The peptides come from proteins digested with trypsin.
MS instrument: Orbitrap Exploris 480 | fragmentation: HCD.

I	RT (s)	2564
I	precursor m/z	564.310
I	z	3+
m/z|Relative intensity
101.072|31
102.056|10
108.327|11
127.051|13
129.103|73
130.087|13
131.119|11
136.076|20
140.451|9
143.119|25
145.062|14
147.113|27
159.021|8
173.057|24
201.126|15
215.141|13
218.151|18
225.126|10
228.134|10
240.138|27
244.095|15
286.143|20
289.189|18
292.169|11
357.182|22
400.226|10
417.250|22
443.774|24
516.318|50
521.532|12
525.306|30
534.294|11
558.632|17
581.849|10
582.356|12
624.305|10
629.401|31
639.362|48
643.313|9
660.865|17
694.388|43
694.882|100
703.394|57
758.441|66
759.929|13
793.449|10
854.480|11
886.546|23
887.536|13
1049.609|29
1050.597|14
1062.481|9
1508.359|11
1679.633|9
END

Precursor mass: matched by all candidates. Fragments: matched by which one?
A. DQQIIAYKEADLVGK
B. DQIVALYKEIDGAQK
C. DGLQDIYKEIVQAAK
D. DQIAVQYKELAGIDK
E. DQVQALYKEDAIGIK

C - DGLQDIYKEIVQAAK. Matched b and y ions stand at 2 for A, 3 for B, 17 for C, 3 for D and 2 for E.

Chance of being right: 0.99
Annotation: y(12)-NH3++ 694.882 | y(1)-H2O 129.103 | y(7) 758.441 | y(12)++ 703.394 | y(5) 516.318 | y(11)++ 639.362 | y(12)-H2O++ 694.388 | Q immonium 101.072 | y(6) 629.401 | y(9)++ 525.306 | y(9) 1049.609 | y(1) 147.113 | y(8)++ 443.774 | b(2) 173.057 | y(8) 886.546 | int. LQD 357.182 | y(4) 417.250 | b(3) 286.143 | Y immonium 136.076 | y(2) 218.151 | y(3) 289.189 | p-NH3+++ 558.632 | int. QD 244.095 | y(2)-NH3 201.126 | a(2) 145.062 | y(1)-NH3 130.087 | y(13)++ 759.929 | y(10)++ 13C 582.356 | int. IYKE 534.294 | int. YK 292.169 | y(10)++ 581.849 | E immonium 102.056 | b(6)-H2O 624.305 | int. VQ 228.134 | y(4)-NH3 400.226